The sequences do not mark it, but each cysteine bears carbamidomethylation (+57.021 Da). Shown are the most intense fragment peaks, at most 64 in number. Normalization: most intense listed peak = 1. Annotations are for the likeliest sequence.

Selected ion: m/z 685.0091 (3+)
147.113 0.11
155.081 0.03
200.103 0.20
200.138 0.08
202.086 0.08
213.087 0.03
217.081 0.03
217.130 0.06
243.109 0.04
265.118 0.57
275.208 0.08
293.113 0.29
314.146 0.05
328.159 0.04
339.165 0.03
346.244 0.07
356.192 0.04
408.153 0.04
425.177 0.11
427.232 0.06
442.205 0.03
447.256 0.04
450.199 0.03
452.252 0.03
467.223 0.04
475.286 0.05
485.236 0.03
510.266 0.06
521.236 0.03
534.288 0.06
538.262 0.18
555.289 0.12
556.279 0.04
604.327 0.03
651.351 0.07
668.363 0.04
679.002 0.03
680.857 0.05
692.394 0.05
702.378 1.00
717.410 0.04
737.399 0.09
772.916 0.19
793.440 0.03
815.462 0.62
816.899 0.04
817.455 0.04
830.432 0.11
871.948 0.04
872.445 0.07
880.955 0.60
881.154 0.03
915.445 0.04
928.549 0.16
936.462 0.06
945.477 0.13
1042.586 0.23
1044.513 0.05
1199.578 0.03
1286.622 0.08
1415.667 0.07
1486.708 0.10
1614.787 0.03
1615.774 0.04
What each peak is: 147.11 = y1 | 275.21 = y2 | 346.24 = y3 | 475.29 = y4 | 604.33 = y5 | 717.41 = y6 | 680.86 = y11 2+ | 737.40 = y12 2+ | 772.92 = y13 2+ | 830.43 = y14 2+ | 880.96 = y15 2+ | 945.48 = y16 2+ | 293.11 = b2 | 871.95 = y15-H2O 2+ | 872.45 = y15-NH3 2+ | 936.46 = y16-H2O 2+ | 265.12 = a2 | 679.00 = precursor-H2O 3+
Candidate: YETDAIQRTEELEEAKK
Certainty: 99%
Mods: none; Calculated monoisotopic mass: 2052.0011 Da; Error: +2.1 ppm; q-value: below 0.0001
Looks chimeric with: GAAQNIIPASTGAAK [z=2] - 200.10 = b3 | 328.16 = b4 | 442.21 = b5 | 447.26 = y5 | 534.29 = y6 | 555.29 = b6 | 702.38 = y8 | 815.46 = y9 | 928.55 = y10 | 1042.59 = y11

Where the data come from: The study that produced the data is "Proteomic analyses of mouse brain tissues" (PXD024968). The sample is from Mus musculus. Proteins were digested with trypsin. How were the spectra acquired? On Q Exactive HF, using HCD.